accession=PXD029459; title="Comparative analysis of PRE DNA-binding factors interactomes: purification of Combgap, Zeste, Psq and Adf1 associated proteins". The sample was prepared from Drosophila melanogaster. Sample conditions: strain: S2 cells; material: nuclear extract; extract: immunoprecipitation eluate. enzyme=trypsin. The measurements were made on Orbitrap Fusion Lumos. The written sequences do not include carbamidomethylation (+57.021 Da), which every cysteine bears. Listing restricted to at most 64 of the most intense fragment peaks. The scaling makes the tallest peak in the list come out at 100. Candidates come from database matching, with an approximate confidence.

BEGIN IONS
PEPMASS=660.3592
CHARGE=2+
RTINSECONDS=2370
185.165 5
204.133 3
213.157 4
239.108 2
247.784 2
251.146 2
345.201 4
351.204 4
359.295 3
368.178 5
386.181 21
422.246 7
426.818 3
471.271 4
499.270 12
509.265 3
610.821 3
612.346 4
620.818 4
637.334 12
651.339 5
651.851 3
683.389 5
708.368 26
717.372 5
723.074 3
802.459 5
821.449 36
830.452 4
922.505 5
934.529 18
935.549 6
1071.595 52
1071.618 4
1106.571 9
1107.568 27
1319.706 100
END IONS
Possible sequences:
- FTHILAGASAFGK, probability 99%
Mods: none | Chemical formula: C62H94N16O16 | Calculated monoisotopic mass: 1318.7034 Da | Mass error: +0.4 ppm | Bonds covered: 9 of 12 | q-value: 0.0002 | Protein match: LD07532p (wal, Q7KLW5) | Residues: 114-126 | Protein's organism: Drosophila melanogaster
Peak identities: y2 = 204.133, y3 = 351.204, b3-H2O = 368.178, b3 = 386.181, y4 = 422.246, a4 = 471.271, b4 = 499.270, y5 = 509.265, b5 = 612.346, y7 = 637.334, precursor-NH3^2+ = 651.851, b6 = 683.389, y8 = 708.368, y9 = 821.449, y10 = 934.529, y11 = 1071.595, precursor = 1319.706